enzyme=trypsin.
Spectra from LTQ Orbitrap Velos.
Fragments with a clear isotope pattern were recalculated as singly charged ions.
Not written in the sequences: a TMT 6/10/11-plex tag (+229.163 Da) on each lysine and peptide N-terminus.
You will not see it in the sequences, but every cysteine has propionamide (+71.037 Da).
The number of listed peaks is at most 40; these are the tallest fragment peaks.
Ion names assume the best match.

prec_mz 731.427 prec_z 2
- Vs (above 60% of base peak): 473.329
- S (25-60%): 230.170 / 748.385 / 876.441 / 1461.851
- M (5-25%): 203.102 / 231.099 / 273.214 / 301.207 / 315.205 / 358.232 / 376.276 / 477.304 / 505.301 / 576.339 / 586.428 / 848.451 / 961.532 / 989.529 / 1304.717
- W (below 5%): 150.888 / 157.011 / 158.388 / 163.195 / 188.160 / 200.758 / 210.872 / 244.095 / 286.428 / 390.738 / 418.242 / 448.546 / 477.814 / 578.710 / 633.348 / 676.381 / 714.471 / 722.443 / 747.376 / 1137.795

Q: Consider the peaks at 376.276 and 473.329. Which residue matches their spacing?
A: That is a gap of 97.053, so it matches proline (P) (residue mass 97.053).

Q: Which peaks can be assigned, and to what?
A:
m/z 230.170: tag ion
m/z 244.095: int(DQ)
m/z 273.214: a1
m/z 301.207: b1
m/z 358.232: b2
m/z 376.276: y1
m/z 473.329: y2
m/z 477.304: a3
m/z 505.301: b3
m/z 576.339: b4
m/z 633.348: b5
m/z 714.471: y4
m/z 748.385: b6
m/z 848.451: a7
m/z 876.441: b7
m/z 961.532: a8
m/z 989.529: b8
m/z 1461.851: p

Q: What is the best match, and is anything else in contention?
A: {"AGFAGDQIPK": "firm, 99%"}

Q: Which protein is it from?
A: Beta-centractin (Actr1b, Q8R5C5), residues 23 to 32; the same sequence is also encoded elsewhere (other genes: 1).

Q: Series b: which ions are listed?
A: b1, b2, b3, b4, b5, b6, b7 and b8.

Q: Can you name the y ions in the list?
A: y1, y2 and y4.